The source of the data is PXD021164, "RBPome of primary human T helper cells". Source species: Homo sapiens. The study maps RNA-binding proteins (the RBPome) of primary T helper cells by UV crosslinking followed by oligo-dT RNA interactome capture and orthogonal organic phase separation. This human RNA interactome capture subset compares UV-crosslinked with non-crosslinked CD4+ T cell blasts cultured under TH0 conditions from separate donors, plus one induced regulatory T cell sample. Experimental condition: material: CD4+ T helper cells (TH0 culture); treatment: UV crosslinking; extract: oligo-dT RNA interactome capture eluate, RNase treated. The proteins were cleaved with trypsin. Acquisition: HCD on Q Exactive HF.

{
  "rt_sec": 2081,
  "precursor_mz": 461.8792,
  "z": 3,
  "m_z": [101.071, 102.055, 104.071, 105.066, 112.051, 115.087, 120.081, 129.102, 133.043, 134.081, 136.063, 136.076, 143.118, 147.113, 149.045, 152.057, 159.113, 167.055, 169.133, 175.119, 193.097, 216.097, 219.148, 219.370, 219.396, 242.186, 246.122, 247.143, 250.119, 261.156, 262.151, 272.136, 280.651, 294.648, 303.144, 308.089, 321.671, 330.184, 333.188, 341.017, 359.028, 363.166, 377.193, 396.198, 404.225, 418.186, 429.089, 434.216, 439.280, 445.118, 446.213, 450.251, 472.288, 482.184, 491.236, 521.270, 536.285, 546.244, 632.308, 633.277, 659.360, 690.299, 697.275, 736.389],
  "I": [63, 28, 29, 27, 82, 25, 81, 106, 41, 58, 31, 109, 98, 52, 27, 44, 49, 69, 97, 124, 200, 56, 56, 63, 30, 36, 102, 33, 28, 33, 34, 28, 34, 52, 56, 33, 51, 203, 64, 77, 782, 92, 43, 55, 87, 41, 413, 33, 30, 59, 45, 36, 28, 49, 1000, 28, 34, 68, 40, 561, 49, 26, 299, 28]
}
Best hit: [+57.0215]-YRNPVSQC[+57.0215]M[+15.9949]R (0.50) or other (0.50)
Measured neutral mass: 1382.616 Da
Fragment annotation: 491.24 b3, 633.28 y5-CH4SO, 697.28 y5, 193.10 a1, 175.12 y1, 136.08 imm Y, 246.12 b3^2, 546.24 y4-CH4SO, 101.07 imm Q, 294.65 b4^2, 482.18 y3, 377.19 b2, 418.19 y3-CH4SO, 133.04 imm C(cam)